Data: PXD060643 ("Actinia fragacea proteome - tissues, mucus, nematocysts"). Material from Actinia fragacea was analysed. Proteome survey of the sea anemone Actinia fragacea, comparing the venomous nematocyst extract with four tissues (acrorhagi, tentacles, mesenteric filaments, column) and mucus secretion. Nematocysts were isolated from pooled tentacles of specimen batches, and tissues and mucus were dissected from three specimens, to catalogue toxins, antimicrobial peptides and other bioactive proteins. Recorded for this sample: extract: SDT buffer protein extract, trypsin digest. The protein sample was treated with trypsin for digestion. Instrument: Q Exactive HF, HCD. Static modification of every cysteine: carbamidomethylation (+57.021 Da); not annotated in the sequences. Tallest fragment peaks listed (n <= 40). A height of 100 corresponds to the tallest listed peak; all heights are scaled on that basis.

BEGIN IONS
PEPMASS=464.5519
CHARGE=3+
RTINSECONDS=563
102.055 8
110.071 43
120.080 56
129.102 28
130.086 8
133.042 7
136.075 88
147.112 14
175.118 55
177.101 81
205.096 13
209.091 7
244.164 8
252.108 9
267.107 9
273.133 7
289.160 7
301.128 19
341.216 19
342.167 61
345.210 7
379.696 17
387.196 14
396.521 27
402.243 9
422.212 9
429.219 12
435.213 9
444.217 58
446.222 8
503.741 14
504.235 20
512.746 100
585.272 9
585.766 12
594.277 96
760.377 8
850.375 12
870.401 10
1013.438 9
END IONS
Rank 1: GFYHEQSRPDR
Conf.: 0.99
Formula: C60H86N20O19 | Calculated monoisotopic mass: 1390.6378 Da | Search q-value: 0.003 | Precursor neutral mass: 1390.634 Da | Termini: one end was not made by the enzyme | Order not fixed by the main ion series: G1-F2, Q6-R8, P9-D10
Fragment assignments: y1 175.118, y3 387.196, y6(2+) 379.696, y7(2+) 444.217, y8(2+) 512.746, y8(3+) 342.167, y9(2+) 594.277, y9(3+) 396.521, b2 205.096, y7-NH3 870.401, y7-H2O(2+) 435.213, y8-H2O(2+) 503.741, y8-NH3(2+) 504.235, y9-H2O(2+) 585.272, y9-NH3(2+) 585.766, a2 177.101, internal-HE 267.107, internal-YH-CO 273.133, internal-YH 301.128, immonium E 102.055, immonium H 110.071, immonium F 120.080, immonium Y 136.075